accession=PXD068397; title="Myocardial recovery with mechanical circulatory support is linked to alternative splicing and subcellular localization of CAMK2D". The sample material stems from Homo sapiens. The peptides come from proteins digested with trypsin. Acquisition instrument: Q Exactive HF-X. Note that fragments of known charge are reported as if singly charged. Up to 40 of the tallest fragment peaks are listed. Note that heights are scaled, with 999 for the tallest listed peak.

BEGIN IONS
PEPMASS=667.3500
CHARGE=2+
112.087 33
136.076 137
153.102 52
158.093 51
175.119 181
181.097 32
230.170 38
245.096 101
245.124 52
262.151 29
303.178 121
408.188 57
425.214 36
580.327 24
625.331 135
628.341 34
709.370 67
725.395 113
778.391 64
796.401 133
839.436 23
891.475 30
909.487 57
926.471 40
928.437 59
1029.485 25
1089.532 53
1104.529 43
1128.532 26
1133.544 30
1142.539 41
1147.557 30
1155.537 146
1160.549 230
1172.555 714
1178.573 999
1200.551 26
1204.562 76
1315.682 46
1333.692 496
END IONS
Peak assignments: y1 +R = 175.119, y2 +S = 262.151, y3 +Y = 425.214, y5 +SI = 625.331, y8 +SSE = 928.437, b3 +(tmtpro)-TSS = 580.327, b4 +E = 709.370, b5 +S = 796.401, b6 +I = 909.487, y1-NH3 = 158.093, y2-NH3 = 245.124, y3-NH3 = 408.188, b5-H2O = 778.391, b6-H2O = 891.475, prec = 1333.692, R-NH3 immonium = 112.087, Y immonium = 136.076
Candidates, best first:
* (tmtpro)-TSSESIYSR - confident
Modifications: a TMTpro tag on the N-terminus; Chemical formula: C50[13C]7H93N13[15N]2O21; Calculated monoisotopic mass: 1332.6846 Da; Matched intensity: 35%; Bond coverage: 7 of 8; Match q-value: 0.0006; Protein: Actin-binding LIM protein 1 (ABLIM1, O14639); Species: Homo sapiens; Measured neutral mass: 1332.685 Da; Stretches of unproven order: none